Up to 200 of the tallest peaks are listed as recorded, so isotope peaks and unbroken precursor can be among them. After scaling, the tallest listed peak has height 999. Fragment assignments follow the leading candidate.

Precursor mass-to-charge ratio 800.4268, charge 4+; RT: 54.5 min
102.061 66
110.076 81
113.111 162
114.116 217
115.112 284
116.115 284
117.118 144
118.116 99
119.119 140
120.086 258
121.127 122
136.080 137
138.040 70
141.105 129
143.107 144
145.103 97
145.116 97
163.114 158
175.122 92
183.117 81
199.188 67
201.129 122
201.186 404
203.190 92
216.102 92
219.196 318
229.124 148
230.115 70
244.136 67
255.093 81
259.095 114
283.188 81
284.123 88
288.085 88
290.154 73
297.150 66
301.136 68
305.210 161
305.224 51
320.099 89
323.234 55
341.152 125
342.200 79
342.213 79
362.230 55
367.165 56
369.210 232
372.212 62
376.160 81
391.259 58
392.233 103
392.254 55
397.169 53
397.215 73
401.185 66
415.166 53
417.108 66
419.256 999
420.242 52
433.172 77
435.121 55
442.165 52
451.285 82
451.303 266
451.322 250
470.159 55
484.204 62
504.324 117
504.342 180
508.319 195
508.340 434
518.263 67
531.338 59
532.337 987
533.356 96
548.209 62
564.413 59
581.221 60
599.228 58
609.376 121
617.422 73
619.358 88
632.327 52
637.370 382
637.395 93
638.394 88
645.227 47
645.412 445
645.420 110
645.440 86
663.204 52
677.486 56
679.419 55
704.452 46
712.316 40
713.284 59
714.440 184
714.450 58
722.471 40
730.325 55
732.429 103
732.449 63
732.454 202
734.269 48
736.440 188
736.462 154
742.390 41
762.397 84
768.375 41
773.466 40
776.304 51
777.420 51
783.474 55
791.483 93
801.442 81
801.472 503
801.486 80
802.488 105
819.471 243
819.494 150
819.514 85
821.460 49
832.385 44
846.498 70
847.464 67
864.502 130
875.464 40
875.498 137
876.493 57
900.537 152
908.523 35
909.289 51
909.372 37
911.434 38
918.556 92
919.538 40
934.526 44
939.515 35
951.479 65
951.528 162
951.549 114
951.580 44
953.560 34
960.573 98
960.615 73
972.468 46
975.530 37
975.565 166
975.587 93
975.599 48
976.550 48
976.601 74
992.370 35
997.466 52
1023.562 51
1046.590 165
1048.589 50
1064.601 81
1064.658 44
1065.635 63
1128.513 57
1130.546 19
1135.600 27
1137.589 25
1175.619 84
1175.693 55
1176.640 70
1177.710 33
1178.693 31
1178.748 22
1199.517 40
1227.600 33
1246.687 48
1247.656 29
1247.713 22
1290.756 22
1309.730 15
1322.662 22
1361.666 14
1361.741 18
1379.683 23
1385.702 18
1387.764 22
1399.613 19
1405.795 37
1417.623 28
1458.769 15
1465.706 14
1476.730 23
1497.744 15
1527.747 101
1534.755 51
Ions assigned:
y1 +K[iTRAQ8plex] 451.32
y2 +G 508.34
y3 +E 637.37
y4 +V 736.44
y5 +Q 864.50
y6 +S 951.55
y8 +LL 1177.71
y10 +DL 1405.80
b1 +[iTRAQ8plex]-N 419.26
b2 +I 532.34
b3 +L 645.42
b4 +S 732.45
b5 +S 819.49
b6 +V 918.56
b7 +G 975.59
b10 +AEA 1246.69
b11 +D 1361.74
b12 +D 1476.73
y5-H2O 846.50
y6-NH3 934.53
y9-NH3 2+ 637.40
b4-H2O 714.45
b6-H2O 900.54
a1 391.26
a2 504.34
a3 617.42
int. DDG 288.09
int. IDL 342.20
int. DGM[Oxidation]I 433.17
int. DDGM[Oxidation] 435.12
tag ion 305.21
reporter 113.11
reporter 114.12
reporter 115.11
reporter 116.12
reporter 117.12
reporter 118.12
reporter 119.12
Proposed peptide: [iTRAQ8plex]-NILSSVGAEADDGM[Oxidation]IDLLLSQVEGK[iTRAQ8plex], probability 99%
Mods: an iTRAQ 8-plex tag on the N-terminus, oxidation on M14 and an iTRAQ 8-plex tag on K25 | Calculated monoisotopic mass: 3197.6951 Da | Bond coverage: 18 of 24 | Protein's organism: Arachis hypogaea | Measured neutral mass: 3197.678 Da

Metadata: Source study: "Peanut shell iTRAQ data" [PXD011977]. This one is from Arachis hypogaea. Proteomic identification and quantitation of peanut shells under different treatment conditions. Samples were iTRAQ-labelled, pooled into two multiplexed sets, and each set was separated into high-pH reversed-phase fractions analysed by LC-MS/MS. Experimental condition: run type: fraction series; material: shell; extract: high-pH reversed-phase peptide fraction; itraq channels: mixed treatment conditions. The proteins were cleaved with trypsin. The instrument in this experiment was TripleTOF 5600.